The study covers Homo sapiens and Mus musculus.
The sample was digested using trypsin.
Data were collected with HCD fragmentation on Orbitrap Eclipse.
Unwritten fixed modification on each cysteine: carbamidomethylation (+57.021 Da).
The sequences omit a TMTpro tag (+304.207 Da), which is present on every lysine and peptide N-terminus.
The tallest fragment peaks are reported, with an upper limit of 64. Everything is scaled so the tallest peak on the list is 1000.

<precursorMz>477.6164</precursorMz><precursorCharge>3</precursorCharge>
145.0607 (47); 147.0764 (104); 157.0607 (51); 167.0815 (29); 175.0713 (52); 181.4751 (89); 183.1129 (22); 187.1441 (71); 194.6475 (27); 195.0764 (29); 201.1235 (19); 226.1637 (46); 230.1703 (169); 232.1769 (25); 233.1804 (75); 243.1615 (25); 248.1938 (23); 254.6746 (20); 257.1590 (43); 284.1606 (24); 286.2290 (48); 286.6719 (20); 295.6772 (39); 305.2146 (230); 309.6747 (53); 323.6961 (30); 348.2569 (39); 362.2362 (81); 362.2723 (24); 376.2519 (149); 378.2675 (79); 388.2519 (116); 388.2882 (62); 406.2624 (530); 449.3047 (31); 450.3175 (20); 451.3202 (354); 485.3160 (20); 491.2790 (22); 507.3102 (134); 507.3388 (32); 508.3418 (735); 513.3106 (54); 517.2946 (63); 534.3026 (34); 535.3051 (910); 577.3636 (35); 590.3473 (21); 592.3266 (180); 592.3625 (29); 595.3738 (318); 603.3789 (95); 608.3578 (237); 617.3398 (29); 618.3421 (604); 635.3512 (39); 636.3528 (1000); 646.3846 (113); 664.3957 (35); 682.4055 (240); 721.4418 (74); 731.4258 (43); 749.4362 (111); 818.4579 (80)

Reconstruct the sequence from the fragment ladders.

For the precursor at m/z 477.6164 in charge state 3+, the neutral mass is 1429.827 Da.

y-ion ladder, read starting at the C-terminus, from H2O plus a proton (19.018):
y1 451.3202: +432.3024 = K(+304.21)
y2 508.3418: +57.0216 = G
y3 595.3738: +87.0320 = S
y4 682.4055: +87.0317 = S
Beyond the last y ion, up to the whole peptide (MH+): 748.43 = residues not identified by this step

The b series goes from the N-terminus, and its starting value is a proton (1.007):
b1 406.2624: +405.2551 = T with the terminal +304.21
b2 535.3051: +129.0427 = E
b3 636.3528: +101.0477 = T
b4 749.4362: +113.0834 = L/I

The matched peptide reads TETLSSGK and has a calculated mass of 1429.827 Da. Caveat: nothing in these steps tells L from I.

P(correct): 99%
Fragment annotation: y1 (451.3202), y1(2+) (226.1637), y2 (508.3418), y2(2+) (254.6746), y3 (595.3738), y4 (682.4055), b1 (406.2624), b2 (535.3051), b3 (636.3528), b4 (749.4362), y3-H2O (577.3636), y4-H2O (664.3957), b2-H2O (517.2946), b3-H2O (618.3421), b4-H2O (731.4258), b5-H2O (818.4579), a1 (378.2675), a2 (507.3102), a3 (608.3578), a4 (721.4418), internal SG (145.0607), internal SS-CO (147.0764), internal SS-H2O (157.0607), internal SS (175.0713), internal LS-H2O (183.1129), internal LS (201.1235), cleaved tag (305.2146)